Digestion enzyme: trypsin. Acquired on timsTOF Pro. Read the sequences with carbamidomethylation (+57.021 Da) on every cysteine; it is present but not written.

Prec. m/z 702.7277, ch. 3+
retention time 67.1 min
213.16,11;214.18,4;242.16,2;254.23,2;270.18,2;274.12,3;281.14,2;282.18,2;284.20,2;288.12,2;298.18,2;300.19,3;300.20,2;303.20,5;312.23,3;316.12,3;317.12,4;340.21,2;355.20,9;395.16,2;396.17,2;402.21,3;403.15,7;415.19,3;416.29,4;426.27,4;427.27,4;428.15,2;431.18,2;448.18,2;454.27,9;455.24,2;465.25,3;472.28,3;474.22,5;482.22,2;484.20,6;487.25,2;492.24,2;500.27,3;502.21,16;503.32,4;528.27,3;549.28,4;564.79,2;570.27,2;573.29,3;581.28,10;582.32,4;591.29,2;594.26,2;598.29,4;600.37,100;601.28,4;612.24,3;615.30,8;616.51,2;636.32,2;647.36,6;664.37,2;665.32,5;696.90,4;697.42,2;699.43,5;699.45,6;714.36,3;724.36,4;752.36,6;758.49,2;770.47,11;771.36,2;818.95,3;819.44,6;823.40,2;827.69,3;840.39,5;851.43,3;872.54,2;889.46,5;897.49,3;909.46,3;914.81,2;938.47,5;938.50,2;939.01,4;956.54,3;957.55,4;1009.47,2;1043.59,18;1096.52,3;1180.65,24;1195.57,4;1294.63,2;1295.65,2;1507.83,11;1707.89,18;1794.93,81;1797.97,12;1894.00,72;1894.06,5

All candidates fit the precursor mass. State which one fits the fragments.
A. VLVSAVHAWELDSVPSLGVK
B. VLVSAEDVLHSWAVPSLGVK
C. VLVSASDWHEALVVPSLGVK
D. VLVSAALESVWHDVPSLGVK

B
Matching the b and y ions to the spectrum gives 11 for A, 19 for B, 13 for C and 11 for D.

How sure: 0.99
Assigned peaks: 303.20 [y3] | 416.29 [y4] | 503.32 [y5] | 600.37 [y6] | 699.45 [y7] | 770.47 [y8] | 956.54 [y9] | 1043.59 [y10] | 1180.65 [y11] | 647.36 [y12^2] | 696.90 [y13^2] | 1507.83 [y14] | 818.95 [y15^2] | 1707.89 [y16] | 1794.93 [y17] | 1894.00 [y18] | 213.16 [b2] | 312.23 [b3] | 714.36 [b7] | 582.32 [y11-NH3^2] | 889.46 [y17-NH3^2] | 938.50 [y18-H2O^2] | 939.01 [y18-NH3^2] | 270.18 [int. LGV] | 282.18 [int. LVS-H2O] | 288.12 [int. SAE] | 298.18 [int. PSL] | 300.19 [int. LVS] | 355.20 [int. AVPS] | 454.27 [int. PSLGV] | 465.25 [int. DVLH] | 819.44 [y15^2+i]